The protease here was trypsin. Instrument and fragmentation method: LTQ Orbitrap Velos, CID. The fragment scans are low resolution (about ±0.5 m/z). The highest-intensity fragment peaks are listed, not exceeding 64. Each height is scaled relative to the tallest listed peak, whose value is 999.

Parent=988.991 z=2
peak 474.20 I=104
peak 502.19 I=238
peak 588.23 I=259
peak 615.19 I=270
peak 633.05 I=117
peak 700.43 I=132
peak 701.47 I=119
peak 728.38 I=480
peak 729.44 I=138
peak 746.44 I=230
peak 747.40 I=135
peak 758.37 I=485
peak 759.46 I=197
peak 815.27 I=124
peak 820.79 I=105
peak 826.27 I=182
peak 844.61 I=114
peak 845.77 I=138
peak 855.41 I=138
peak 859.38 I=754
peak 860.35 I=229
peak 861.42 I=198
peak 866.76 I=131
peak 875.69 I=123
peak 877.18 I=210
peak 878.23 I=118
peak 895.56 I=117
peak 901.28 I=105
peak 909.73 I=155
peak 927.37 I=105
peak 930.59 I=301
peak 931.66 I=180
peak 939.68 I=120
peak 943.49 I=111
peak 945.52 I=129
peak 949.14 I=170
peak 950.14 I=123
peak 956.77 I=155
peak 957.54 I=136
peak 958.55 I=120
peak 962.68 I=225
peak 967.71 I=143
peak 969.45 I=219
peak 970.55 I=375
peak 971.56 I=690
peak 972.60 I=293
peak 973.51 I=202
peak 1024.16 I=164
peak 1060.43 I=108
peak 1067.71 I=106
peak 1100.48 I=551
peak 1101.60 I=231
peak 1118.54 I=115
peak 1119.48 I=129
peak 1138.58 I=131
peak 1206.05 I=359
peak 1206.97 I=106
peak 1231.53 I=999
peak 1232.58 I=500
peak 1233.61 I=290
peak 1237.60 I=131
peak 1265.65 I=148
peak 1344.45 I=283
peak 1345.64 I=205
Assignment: EM(+15.99)GADLIMIGATGLNAVER
Certainty: 99%
Mods: oxidation on M2; Formula: C82H141N23O29S2; Theoretical neutral mass: 1975.9707 Da; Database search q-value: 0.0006
Interpreted peaks: 474.20 = y4, 588.23 = y5, 615.19 = b6-H2O, 633.05 = b6, 758.37 = y7, 759.46 = y7 isotope, 859.38 = y8, 860.35 = y8 isotope, 877.18 = b8, 878.23 = b8 isotope, 930.59 = y9, 931.66 = y9 isotope, 969.45 = y10-H2O, 1100.48 = y11, 1101.60 = y11 isotope, 1118.54 = b11, 1231.53 = y12, 1232.58 = y12 isotope